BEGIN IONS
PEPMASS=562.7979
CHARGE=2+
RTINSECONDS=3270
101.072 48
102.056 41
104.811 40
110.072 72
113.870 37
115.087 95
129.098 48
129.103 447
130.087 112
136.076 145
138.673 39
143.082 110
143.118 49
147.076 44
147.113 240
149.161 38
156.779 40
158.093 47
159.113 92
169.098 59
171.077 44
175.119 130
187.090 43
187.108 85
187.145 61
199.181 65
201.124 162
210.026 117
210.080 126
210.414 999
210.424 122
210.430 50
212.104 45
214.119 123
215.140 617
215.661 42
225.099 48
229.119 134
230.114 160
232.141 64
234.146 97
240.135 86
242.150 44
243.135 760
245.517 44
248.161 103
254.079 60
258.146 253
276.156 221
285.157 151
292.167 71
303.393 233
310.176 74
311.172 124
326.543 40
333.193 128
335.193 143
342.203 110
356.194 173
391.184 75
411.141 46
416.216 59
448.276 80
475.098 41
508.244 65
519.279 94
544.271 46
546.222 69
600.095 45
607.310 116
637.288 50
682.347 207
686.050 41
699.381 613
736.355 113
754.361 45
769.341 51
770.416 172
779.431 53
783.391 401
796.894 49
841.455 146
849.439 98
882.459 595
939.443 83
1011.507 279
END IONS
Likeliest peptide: IEVTYKDEK - 99%
PTMs: none; Molecular formula: C50H81N11O18; Intensity explained: 41%; Bonds covered: 8 of 8; Protein: Heat shock 70 kDa protein cognate 4 (Hsc70-4, P11147); Precursor neutral mass: 1123.581 Da; Order taken from the database: none
Fragment assignments: b2 = 243.135, a2 = 215.140, y7 = 882.459, y1-H2O = 129.103, y6 = 783.391, y8 = 1011.507, y2-H2O = 258.146, y1 = 147.113, y2 = 276.156, y5 = 682.347, imm(Y) = 136.076, y1-NH3 = 130.087, b3 = 342.203, b7 = 849.439, y4 = 519.279, y3 = 391.184, int. TYKD = 508.244, b7-H2O++ = 416.216, imm(E) = 102.056

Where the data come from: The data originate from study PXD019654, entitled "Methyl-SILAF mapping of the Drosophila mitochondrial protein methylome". Organism of origin: Drosophila melanogaster. The sample was digested using trypsin. Note that fragmentation was by HCD.